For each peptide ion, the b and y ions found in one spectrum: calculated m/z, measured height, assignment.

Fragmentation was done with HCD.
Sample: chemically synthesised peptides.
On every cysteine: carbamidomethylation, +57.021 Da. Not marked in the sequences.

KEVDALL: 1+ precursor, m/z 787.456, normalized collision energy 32
245.186 | 0.09 = y2
258.145 | 0.23 = b2
357.213 | 0.52 = b3
472.240 | 0.58 = b4
543.277 | 0.65 = b5
656.361 | 1.00 = b6

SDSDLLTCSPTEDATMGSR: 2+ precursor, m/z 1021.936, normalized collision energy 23
175.119 | 0.05 = y1
319.172 | 0.32 = y3
405.125 | 0.16 = b4
450.213 | 0.16 = y4
518.209 | 0.47 = b5
551.261 | 0.16 = y5
622.298 | 0.11 = y6
631.293 | 0.79 = b6
732.341 | 0.42 = b7
737.325 | 0.16 = y7
763.335 | 0.16 = y14(2+)
819.877 | 0.16 = y15(2+)
866.367 | 0.05 = y8
892.372 | 0.37 = b8
920.906 | 0.05 = y17(2+)
967.415 | 0.16 = y9
979.404 | 0.32 = b9
1064.468 | 0.84 = y10
1151.500 | 0.84 = y11
1311.530 | 0.63 = y12
1412.578 | 1.00 = y13
1525.662 | 0.21 = y14

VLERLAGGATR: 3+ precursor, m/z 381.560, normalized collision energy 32
175.119 | 0.14 = y1
213.160 | 0.03 = b2
276.167 | 0.03 = y2
347.204 | 0.02 = y3
401.238 | 0.20 = y8(2+)
404.225 | 0.04 = y4
461.247 | 0.20 = y5
465.759 | 0.67 = y9(2+)
498.303 | 0.03 = b4
522.301 | 1.00 = y10(2+)
532.284 | 0.16 = y6
611.388 | 0.01 = b5
645.368 | 0.14 = y7

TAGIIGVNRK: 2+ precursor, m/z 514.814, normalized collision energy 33
147.113 | 0.23 = y1
173.092 | 0.28 = b2
230.114 | 0.64 = b3
303.214 | 0.02 = y2
343.198 | 0.18 = b4
343.719 | 0.14 = y6(2+)
417.257 | 0.07 = y3
428.772 | 0.13 = y8(2+)
464.290 | 0.06 = y9(2+)
516.325 | 0.10 = y4
573.347 | 0.83 = y5
686.431 | 1.00 = y6
799.515 | 0.06 = y7
856.536 | 0.46 = y8
927.573 | 0.04 = y9

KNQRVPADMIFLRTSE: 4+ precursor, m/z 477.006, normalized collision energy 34
148.060 | 0.16 = y1
235.092 | 0.02 = y2
313.690 | 0.02 = b5(2+)
336.140 | 0.01 = y3
376.701 | 0.06 = y6(2+)
397.735 | 0.08 = b7(2+)
455.249 | 1.00 = b8(2+)
492.241 | 0.20 = y4
520.769 | 0.62 = b9(2+)
523.961 | 0.02 = b13(3+)
527.305 | 0.08 = b4
577.311 | 0.14 = b10(2+)
586.654 | 0.01 = b15(3+)
605.325 | 0.46 = y5
626.373 | 0.03 = b5
650.845 | 0.02 = b11(2+)
752.394 | 0.63 = y6
865.478 | 0.03 = y7
909.490 | 0.09 = b8
1040.531 | 0.05 = b9

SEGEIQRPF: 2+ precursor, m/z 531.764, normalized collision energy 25
166.086 | 0.01 = y1
217.082 | 0.48 = b2
263.139 | 0.18 = y2
274.103 | 0.10 = b3
330.695 | 0.05 = y5(2+)
400.698 | 0.02 = b7(2+)
403.146 | 0.20 = b4
419.240 | 0.20 = y3
423.727 | 0.04 = y7(2+)
449.225 | 0.01 = b8(2+)
516.230 | 0.06 = b5
547.299 | 0.42 = y4
644.289 | 0.02 = b6
660.383 | 0.41 = y5
789.425 | 0.09 = y6
800.390 | 0.17 = b7
846.447 | 1.00 = y7